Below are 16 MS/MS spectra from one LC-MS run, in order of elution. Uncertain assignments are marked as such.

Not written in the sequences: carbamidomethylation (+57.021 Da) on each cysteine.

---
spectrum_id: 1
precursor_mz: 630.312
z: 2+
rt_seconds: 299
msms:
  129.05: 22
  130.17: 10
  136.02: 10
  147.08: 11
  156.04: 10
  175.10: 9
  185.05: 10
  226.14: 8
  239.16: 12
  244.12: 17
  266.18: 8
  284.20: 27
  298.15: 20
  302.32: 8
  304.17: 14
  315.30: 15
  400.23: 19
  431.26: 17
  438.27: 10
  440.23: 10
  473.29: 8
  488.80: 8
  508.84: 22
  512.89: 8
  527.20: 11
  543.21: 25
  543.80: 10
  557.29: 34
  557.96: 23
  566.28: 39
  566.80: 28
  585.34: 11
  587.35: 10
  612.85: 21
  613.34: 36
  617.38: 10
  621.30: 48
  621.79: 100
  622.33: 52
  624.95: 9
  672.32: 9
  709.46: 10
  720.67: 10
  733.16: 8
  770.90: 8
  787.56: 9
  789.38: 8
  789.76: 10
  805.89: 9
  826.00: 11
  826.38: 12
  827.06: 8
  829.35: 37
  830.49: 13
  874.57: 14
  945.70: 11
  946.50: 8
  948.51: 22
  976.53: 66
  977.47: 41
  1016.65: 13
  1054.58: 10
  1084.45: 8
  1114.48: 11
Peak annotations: 147.08 [y1]; 284.20 [y2]; 431.26 [y3]; 789.38 [y7]; 400.23 [b3]; 315.30 [b6^2]; 829.35 [b8]; 976.53 [b9]; 557.29 [b10^2]; 266.18 [y2-18]; 672.32 [a7]; 948.51 [a9]; 129.05 [a1 or y1-18]; 621.79 [precursor-18^2]; 830.49 [b8 isotope]; 977.47 [b9 isotope]
ID: RQDAASAEFHK
Confidence: 99%
Lower-ranked matches: n/a
Modified residues: none
Intensity explained: 39%
Species: Nitrosopumilus maritimus

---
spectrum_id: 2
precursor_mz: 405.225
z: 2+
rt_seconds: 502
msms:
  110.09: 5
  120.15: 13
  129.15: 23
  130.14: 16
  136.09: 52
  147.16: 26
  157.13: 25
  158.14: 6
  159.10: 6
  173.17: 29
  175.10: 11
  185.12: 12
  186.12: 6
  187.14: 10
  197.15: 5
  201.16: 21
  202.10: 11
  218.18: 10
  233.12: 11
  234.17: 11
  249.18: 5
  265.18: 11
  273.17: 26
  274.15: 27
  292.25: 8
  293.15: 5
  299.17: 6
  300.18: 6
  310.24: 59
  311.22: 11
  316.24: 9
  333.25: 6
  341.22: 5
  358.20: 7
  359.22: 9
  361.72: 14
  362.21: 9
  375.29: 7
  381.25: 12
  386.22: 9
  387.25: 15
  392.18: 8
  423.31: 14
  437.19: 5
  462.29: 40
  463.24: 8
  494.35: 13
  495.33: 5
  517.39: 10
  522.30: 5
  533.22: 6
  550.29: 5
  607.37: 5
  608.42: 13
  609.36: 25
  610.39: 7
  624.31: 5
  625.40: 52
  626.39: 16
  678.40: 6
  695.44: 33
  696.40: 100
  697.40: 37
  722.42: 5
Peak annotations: 147.16 [y1]; 218.18 [y2]; 381.25 [y3]; 494.35 [y4]; 609.36 [y5]; 696.40 [y6]; 201.16 [b2]; 316.24 [b3]; 129.15 [y1-18]; 678.40 [y6-18]; 173.17 [a2]; 136.09 [imm. Y]; 495.33 [y4 isotope]; 610.39 [y5 isotope]; 697.40 [y6 isotope]
ID: ISDIYAK
Confidence: 55%
Lower-ranked matches: ISGEIYK (prob. 45%)
The fragments do not clearly separate these candidates.

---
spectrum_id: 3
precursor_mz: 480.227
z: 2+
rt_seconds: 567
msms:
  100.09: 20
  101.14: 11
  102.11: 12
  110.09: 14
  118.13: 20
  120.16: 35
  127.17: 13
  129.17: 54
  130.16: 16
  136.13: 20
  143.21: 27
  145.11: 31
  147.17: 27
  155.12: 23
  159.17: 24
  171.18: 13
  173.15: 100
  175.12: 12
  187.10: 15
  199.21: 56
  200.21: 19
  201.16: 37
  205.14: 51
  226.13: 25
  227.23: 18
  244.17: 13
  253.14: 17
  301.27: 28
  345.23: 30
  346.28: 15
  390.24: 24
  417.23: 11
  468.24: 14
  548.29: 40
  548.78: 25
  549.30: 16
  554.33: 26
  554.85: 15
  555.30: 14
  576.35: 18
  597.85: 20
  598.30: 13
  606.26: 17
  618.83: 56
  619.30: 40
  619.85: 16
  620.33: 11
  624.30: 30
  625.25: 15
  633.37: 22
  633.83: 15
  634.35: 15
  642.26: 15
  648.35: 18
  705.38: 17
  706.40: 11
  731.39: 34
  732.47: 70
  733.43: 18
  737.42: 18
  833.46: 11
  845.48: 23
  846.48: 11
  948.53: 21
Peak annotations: 118.13 [y1]; 205.14 [y2]; 253.14 [b2]; 468.24 [b4]; 642.26 [b6]; 100.09 [y1-18]; 187.10 [y2-18]; 624.30 [b6-18]; 110.09 [imm. H]
ID: DHSQSSISV
Confidence: 90%
Lower-ranked matches: n/a
Modified residues: none
Intensity explained: 13%
Species: Nitrosopumilus maritimus

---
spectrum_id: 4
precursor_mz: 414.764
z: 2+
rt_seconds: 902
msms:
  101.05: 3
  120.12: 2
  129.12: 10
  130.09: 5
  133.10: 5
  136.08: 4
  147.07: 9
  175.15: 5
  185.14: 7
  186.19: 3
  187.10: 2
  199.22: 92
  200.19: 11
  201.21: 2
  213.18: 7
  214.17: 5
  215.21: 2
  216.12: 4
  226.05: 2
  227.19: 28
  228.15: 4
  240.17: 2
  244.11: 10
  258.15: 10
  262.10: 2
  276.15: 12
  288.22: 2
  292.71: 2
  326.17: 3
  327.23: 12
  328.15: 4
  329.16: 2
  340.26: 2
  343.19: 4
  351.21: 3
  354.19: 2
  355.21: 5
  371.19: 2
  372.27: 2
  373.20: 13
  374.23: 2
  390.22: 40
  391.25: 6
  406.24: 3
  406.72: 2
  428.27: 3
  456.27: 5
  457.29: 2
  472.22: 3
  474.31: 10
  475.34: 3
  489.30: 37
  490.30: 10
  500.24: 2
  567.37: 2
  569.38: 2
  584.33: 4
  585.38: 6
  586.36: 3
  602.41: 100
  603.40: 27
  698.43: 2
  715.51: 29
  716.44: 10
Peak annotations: 147.07 [y1]; 276.15 [y2]; 390.22 [y3]; 489.30 [y4]; 602.41 [y5]; 715.51 [y6]; 227.19 [b2]; 340.26 [b3]; 129.12 [y1-18]; 258.15 [y2-18]; 372.27 [y3-18]; 373.20 [y3-17]; 472.22 [y4-17]; 584.33 [y5-18]; 585.38 [y5-17]; 199.22 [a2]; 374.23 [y3-17 isotope]; 391.25 [y3 isotope]; 490.30 [y4 isotope]; 586.36 [y5-17 isotope]; 603.40 [y5 isotope]; 716.44 [y6 isotope]
ID: LLIVNEK
Confidence: 99%
Lower-ranked matches: n/a
Modified residues: none
Intensity explained: 74%
Species: Nitrosopumilus maritimus

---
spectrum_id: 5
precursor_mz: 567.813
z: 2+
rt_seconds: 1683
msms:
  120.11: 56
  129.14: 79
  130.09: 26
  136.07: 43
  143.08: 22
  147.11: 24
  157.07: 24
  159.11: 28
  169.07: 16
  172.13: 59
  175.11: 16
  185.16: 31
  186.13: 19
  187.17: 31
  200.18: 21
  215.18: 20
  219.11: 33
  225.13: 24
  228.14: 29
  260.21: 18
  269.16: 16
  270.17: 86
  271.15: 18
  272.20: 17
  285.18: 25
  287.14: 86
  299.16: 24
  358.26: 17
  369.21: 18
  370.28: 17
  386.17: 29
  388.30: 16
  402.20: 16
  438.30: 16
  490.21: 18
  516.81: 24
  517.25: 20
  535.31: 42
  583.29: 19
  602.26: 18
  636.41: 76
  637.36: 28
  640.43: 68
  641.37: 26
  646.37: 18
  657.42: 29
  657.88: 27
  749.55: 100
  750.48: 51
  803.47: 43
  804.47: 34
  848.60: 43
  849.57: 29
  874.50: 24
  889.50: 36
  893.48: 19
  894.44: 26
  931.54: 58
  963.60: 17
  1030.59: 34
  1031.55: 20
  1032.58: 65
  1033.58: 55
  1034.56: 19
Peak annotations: 147.11 [y1]; 260.21 [y2]; 388.30 [y3]; 535.31 [y4]; 636.41 [y5]; 749.55 [y6]; 848.60 [y7]; 963.60 [y8]; 172.13 [b2]; 287.14 [b3]; 386.17 [b4]; 129.14 [y1-18]; 269.16 [b3-18]; 270.17 [b3-17]; 369.21 [b4-17]; 583.29 [b6-17]; 358.26 [a4]; 120.11 [imm. F]; 637.36 [y5 isotope]; 750.48 [y6 isotope]; 849.57 [y7 isotope]
ID: NGDVITFQIK
Confidence: 99%
Lower-ranked matches: n/a
Modified residues: none
Intensity explained: 43%
Species: Nitrosopumilus maritimus

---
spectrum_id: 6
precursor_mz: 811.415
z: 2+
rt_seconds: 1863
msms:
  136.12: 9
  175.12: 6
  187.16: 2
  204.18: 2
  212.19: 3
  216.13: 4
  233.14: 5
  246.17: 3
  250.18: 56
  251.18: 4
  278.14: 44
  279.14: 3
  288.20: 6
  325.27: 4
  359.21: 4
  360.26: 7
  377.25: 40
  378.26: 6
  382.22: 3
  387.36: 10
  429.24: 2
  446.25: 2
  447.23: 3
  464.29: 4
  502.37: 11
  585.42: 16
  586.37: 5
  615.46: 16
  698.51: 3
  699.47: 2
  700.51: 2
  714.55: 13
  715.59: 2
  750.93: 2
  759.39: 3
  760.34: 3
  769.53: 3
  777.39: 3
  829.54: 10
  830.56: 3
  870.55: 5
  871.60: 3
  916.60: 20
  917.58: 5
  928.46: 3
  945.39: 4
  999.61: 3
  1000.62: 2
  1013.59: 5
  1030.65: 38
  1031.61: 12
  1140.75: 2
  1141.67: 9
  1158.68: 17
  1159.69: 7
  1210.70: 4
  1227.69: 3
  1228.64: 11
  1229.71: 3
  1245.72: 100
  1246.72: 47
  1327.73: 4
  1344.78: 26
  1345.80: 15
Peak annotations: 175.12 [y1]; 288.20 [y2]; 387.36 [y3]; 502.37 [y4]; 615.46 [y5]; 714.55 [y6]; 829.54 [y7]; 916.60 [y8]; 1030.65 [y9]; 1158.68 [y10]; 1245.72 [y11]; 1344.78 [y12]; 278.14 [b2]; 377.25 [b3]; 464.29 [b4]; 1013.59 [y9-17]; 1140.75 [y10-18]; 1141.67 [y10-17]; 1227.69 [y11-18]; 1228.64 [y11-17]; 1327.73 [y12-17]; 359.21 [b3-18]; 360.26 [b3-17]; 446.25 [b4-18]; 447.23 [b4-17]; 250.18 [a2]; 136.12 [imm. Y]; 378.26 [b3 isotope]; 715.59 [y6 isotope]; 830.56 [y7 isotope]; 917.58 [y8 isotope]; 1031.61 [y9 isotope]; 1159.69 [y10 isotope]; 1229.71 [y11-17 isotope]; 1246.72 [y11 isotope]; 1345.80 [y12 isotope]
ID: NYVSQNSDVLDVIR
Confidence: 99%
Lower-ranked matches: n/a
Modified residues: none
Intensity explained: 85%
Species: Nitrosopumilus maritimus

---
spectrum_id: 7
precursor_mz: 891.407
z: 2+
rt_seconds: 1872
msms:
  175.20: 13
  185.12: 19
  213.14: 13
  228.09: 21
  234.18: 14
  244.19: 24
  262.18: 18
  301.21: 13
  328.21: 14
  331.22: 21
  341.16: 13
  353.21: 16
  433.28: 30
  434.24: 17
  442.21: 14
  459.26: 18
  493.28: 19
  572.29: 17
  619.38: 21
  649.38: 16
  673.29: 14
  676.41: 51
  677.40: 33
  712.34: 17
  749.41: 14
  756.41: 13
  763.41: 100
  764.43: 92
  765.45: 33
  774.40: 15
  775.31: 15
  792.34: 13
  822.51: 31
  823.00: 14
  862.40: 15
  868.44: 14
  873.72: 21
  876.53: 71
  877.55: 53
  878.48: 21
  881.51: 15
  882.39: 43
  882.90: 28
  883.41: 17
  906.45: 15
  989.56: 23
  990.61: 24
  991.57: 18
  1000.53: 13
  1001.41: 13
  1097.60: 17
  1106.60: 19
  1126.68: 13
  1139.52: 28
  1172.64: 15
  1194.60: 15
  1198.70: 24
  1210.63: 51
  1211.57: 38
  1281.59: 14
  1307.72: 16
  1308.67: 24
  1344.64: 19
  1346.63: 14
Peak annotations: 175.20 [y1]; 676.41 [y5-17]; 353.21 [b3-18]; 882.39 [precursor-18^2]
ID: EQIENESQMFEELR
Confidence: 60%
Lower-ranked matches: n/a

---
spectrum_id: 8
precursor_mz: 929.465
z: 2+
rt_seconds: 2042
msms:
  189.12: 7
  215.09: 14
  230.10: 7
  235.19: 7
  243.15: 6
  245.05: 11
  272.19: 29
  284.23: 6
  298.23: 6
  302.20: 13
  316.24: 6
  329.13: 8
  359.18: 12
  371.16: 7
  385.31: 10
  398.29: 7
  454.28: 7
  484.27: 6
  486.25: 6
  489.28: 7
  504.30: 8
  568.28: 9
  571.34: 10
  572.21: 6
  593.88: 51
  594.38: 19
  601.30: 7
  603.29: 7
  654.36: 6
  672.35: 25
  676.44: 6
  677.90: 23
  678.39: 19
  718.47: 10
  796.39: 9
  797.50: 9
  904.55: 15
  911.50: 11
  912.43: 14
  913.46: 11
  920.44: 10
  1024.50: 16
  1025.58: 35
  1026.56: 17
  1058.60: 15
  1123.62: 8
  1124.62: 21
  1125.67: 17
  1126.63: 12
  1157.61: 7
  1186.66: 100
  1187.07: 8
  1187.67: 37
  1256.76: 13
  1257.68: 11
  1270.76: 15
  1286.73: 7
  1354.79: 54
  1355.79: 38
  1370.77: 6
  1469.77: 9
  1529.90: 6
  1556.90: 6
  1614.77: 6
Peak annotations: 272.19 [y2]; 385.31 [y3]; 484.27 [y4]; 571.34 [y5]; 718.47 [y6]; 904.55 [y8]; 1186.66 [y11]; 593.88 [y11^2]; 1257.68 [y12]; 1354.79 [y13]; 677.90 [y13^2]; 1469.77 [y14]; 1556.90 [y15]; 189.12 [b2]; 302.20 [b3]; 504.30 [b5]; 601.30 [b6]; 672.35 [b7]; 284.23 [b3-18]; 371.16 [b4-18]; 486.25 [b5-18]; 654.36 [b7-18]; 920.44 [precursor-18^2]; 1355.79 [y13 isotope]
ID: GMLSDPAPGQGEFSVIPR
Confidence: 90%
Lower-ranked matches: n/a
Modified residues: none
Intensity explained: 50%

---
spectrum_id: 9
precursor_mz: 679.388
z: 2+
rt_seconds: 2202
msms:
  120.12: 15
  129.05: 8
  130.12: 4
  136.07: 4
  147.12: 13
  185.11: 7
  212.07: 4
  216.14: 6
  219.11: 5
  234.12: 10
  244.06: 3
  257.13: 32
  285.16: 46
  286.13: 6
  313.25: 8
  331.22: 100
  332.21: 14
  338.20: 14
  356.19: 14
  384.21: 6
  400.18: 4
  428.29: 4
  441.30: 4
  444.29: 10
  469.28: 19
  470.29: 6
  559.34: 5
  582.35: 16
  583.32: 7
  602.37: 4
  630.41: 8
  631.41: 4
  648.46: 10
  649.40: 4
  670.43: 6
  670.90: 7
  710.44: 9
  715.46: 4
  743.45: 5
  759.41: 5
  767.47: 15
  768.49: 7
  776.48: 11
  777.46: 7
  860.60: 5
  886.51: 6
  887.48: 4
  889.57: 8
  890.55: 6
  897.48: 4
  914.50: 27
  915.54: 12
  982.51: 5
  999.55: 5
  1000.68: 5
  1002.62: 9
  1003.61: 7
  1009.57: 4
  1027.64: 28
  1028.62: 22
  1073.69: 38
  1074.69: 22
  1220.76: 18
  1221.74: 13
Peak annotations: 147.12 [y1]; 234.12 [y2]; 331.22 [y3]; 444.29 [y4]; 648.46 [y6]; 776.48 [y7]; 889.57 [y8]; 1002.62 [y9]; 1073.69 [y10]; 1220.76 [y11]; 285.16 [b2]; 356.19 [b3]; 469.28 [b4]; 582.35 [b5]; 710.44 [b6]; 767.47 [b7]; 914.50 [b8]; 1027.64 [b9]; 129.05 [y1-18]; 216.14 [y2-18]; 313.25 [y3-18]; 630.41 [y6-18]; 759.41 [y7-17]; 338.20 [b3-18]; 897.48 [b8-17]; 1009.57 [b9-18]; 257.13 [a2]; 441.30 [a4]; 886.51 [a8]; 670.43 [precursor-18^2]; 120.12 [imm. F]; 470.29 [b4 isotope]; 583.32 [b5 isotope]; 649.40 [y6 isotope]; 768.49 [b7 isotope]; 777.46 [y7 isotope]; 915.54 [b8 isotope]; 1028.62 [b9 isotope]; 1074.69 [y10 isotope]; 1221.74 [y11 isotope]
ID: HFALIQGFIPSK
Confidence: 99%
Lower-ranked matches: n/a
Modified residues: none
Intensity explained: 83%
Species: Nitrosopumilus maritimus

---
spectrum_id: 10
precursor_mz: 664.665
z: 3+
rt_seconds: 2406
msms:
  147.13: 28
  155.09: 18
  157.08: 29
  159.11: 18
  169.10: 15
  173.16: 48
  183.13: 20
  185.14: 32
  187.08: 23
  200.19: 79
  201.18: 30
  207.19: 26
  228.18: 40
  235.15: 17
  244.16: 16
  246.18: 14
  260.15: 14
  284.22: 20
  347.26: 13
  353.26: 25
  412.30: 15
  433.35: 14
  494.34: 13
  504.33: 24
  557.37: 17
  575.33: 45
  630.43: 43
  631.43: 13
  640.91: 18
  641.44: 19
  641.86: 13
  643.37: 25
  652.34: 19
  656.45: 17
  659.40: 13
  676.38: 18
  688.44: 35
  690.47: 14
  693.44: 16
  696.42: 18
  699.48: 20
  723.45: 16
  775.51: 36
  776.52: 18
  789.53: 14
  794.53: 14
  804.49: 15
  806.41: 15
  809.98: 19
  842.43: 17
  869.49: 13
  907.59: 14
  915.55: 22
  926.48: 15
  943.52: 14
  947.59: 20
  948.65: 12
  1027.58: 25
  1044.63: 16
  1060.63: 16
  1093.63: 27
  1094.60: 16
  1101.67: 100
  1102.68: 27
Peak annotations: 147.13 [y1]; 260.15 [y2]; 789.53 [y7]; 688.44 [b7]; 775.51 [b8]; 776.52 [b8 isotope]
ID: ITDGVSDSSNLNSELEAIK
Confidence: 55%
Lower-ranked matches: n/a

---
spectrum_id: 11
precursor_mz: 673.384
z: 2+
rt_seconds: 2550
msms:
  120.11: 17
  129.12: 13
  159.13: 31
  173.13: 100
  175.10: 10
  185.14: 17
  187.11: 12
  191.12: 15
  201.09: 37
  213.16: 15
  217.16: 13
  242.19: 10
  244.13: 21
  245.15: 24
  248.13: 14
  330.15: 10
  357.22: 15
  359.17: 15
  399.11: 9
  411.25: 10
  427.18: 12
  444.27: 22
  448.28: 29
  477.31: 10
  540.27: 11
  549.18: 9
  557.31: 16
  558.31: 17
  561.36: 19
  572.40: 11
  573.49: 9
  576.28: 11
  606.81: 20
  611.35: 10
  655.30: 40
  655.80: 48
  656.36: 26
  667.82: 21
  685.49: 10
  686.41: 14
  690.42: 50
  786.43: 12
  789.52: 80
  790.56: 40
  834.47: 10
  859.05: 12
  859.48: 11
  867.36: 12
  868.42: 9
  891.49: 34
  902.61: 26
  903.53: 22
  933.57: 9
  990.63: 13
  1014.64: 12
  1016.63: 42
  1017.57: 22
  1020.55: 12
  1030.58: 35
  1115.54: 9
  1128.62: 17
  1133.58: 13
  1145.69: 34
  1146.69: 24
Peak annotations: 248.13 [y2]; 448.28 [y4]; 561.36 [y5]; 690.42 [y6]; 789.52 [y7]; 902.61 [y8]; 1016.63 [y9]; 1145.69 [y10]; 201.09 [b2]; 330.15 [b3]; 444.27 [b4]; 557.31 [b5]; 129.12 [y1-18]; 1128.62 [y10-17]; 427.18 [b4-17]; 540.27 [b5-17]; 173.13 [a2]; 790.56 [y7 isotope]; 1017.57 [y9 isotope]; 1146.69 [y10 isotope]
ID: SLENLVELSLTK
Confidence: 99%
Lower-ranked matches: n/a
Modified residues: none
Intensity explained: 46%
Species: Nitrosopumilus maritimus

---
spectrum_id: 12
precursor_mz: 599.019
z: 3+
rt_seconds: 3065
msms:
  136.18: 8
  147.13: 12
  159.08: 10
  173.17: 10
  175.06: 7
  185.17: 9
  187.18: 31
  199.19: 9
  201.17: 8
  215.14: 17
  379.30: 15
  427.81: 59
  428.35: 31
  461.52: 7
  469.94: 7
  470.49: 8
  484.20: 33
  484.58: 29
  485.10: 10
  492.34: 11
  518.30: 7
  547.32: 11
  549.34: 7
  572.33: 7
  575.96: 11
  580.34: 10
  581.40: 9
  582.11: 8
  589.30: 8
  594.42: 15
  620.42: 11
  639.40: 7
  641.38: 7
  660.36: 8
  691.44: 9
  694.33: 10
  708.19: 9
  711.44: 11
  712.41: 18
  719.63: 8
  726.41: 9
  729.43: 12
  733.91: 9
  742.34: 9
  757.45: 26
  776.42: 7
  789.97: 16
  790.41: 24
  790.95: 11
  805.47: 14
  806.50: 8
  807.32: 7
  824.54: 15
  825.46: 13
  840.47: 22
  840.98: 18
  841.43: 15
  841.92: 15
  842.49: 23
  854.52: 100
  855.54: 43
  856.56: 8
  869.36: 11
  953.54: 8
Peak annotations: 147.13 [y1]; 547.32 [y5]; 660.36 [y6]; 757.45 [y7]; 379.30 [y7^2]; 854.52 [y8]; 427.81 [y8^2]; 953.54 [y9]; 215.14 [b2]; 729.43 [b7]; 842.49 [b8]; 580.34 [b6-18]; 711.44 [b7-18]; 712.41 [b7-17]; 187.18 [a2]; 855.54 [y8 isotope]
ID: TLGNIVMLVPPLAISEK
Confidence: 99%
Lower-ranked matches: n/a
Modified residues: none
Intensity explained: 42%
Species: Nitrosopumilus maritimus

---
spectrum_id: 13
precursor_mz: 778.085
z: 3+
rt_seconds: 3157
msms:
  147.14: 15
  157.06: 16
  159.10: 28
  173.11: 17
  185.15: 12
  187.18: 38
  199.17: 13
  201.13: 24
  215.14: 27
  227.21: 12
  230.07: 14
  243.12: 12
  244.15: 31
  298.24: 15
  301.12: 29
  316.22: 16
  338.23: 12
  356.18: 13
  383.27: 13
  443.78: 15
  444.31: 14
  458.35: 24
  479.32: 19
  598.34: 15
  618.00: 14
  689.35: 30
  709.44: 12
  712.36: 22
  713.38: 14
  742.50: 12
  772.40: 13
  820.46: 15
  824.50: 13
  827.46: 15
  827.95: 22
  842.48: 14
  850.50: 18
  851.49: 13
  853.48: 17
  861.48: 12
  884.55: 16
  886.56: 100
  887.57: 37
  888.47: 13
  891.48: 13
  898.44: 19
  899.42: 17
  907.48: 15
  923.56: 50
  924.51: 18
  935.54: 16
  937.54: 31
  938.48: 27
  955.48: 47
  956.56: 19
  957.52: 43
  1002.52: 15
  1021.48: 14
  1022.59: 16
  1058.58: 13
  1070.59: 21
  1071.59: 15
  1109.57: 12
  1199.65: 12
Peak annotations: 147.14 [y1]; 338.23 [y6^2]; 443.78 [y8^2]; 957.52 [y9]; 479.32 [y9^2]; 1070.59 [y10]; 1199.65 [y11]; 201.13 [b2]; 907.48 [b8]; 243.12 [y2-17]; 383.27 [b4-18]; 1002.52 [b9-18]; 173.11 [a2]; 886.56 [y8 or b16^2]; 1071.59 [y10 isotope]
ID: EAISIYDDILEIAPNNISTLK
Confidence: 90%
Lower-ranked matches: n/a
Modified residues: none
Intensity explained: 27%
Species: Nitrosopumilus maritimus

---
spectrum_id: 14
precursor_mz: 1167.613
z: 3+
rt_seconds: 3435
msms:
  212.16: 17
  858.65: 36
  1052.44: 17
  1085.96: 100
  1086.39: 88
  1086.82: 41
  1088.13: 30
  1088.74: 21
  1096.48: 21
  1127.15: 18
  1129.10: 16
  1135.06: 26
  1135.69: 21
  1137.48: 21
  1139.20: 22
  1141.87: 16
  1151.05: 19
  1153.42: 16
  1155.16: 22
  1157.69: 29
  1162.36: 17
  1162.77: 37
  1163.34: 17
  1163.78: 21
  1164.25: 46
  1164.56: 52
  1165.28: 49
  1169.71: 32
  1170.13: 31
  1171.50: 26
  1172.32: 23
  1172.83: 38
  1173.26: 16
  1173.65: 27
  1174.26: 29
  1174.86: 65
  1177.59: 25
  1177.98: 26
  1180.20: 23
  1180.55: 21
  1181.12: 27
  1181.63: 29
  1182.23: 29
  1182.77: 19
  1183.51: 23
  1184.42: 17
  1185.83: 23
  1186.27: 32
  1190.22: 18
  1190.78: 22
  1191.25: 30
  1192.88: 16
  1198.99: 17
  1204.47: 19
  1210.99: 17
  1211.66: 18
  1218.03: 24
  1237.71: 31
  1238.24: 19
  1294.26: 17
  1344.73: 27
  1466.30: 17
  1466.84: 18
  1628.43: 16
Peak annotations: 858.65 [y8]; 1052.44 [y19^2]; 1137.48 [y21^2]; 1172.83 [y22^2]; 1157.69 [b10]; 1211.66 [b11-17]; 1085.96 [y10 or y30^3]; 1135.06 [y31^3 or b21^2]
ID: VFPNLNETLEAVALDGDNNEIFKVPISEVVSK
Confidence: 60%
Lower-ranked matches: n/a

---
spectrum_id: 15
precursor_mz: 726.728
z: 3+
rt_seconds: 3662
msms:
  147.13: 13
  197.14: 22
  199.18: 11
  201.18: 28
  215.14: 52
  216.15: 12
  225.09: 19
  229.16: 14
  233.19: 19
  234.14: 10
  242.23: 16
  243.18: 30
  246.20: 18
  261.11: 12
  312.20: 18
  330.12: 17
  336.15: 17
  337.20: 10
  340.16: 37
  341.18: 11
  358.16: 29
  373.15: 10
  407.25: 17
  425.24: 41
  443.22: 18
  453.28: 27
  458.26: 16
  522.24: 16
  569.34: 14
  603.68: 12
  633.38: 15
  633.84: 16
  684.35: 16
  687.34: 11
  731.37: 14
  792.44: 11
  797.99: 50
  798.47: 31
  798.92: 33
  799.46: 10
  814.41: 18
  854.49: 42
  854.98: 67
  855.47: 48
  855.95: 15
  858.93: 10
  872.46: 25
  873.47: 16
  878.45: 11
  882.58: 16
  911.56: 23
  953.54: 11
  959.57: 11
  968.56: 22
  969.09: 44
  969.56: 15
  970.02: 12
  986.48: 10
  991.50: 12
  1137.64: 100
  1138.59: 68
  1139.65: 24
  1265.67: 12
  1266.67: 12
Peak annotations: 147.13 [y1]; 407.25 [y3]; 522.24 [y4]; 911.56 [y7]; 1137.64 [y9]; 569.34 [y9^2]; 1265.67 [y10]; 633.84 [y10^2]; 797.99 [y13^2]; 854.49 [y14^2]; 968.56 [y16^2]; 243.18 [b2]; 358.16 [b3]; 242.23 [y2-18]; 225.09 [b2-18]; 340.16 [b3-18]; 453.28 [b4-18]; 215.14 [a2]; 330.12 [a3]; 1138.59 [y9 isotope]; 1266.67 [y10 isotope]
ID: ELDIISELKPEEFLDFIK
Confidence: 99%
Lower-ranked matches: n/a
Modified residues: none
Intensity explained: 44%
Species: Nitrosopumilus maritimus

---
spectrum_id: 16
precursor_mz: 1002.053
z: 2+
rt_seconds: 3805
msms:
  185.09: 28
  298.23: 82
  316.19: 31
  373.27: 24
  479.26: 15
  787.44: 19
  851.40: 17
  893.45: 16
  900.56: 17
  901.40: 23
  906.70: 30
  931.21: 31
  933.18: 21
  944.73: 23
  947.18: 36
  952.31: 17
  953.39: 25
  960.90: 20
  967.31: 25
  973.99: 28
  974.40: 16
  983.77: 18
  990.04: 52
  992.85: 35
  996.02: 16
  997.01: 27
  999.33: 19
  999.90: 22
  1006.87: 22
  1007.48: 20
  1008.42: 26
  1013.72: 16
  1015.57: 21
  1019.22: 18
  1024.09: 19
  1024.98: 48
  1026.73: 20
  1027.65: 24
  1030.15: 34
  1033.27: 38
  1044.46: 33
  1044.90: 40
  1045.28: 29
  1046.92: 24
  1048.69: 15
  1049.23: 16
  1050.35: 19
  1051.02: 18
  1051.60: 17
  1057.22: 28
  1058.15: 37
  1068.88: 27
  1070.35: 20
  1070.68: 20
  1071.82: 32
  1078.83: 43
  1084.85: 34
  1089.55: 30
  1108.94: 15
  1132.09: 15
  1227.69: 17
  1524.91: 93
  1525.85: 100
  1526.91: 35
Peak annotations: 373.27 [y3]; 787.44 [y7]; 900.56 [y8]; 999.33 [y9]; 1227.69 [y11]; 1524.91 [y14]; 316.19 [b3]; 479.26 [b4]; 185.09 [b2-18]; 298.23 [b3-18]; 992.85 [precursor-18^2]; 1525.85 [y14 isotope]
ID: TTLYPSIDLVLSVIDPEK
Confidence: 90%
Lower-ranked matches: n/a
Modified residues: none
Intensity explained: 27%
Species: Nitrosopumilus maritimus

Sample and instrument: Sample from Nitrosopumilus maritimus SCM1. Sample conditions: strain: SCM1; material: whole cells; medium: trace metal clean medium with 1 mM ammonia. The proteins underwent trypsin digestion. The instrument used was Orbitrap Fusion. Fragments were measured at unit resolution, so match them within 0.5 m/z.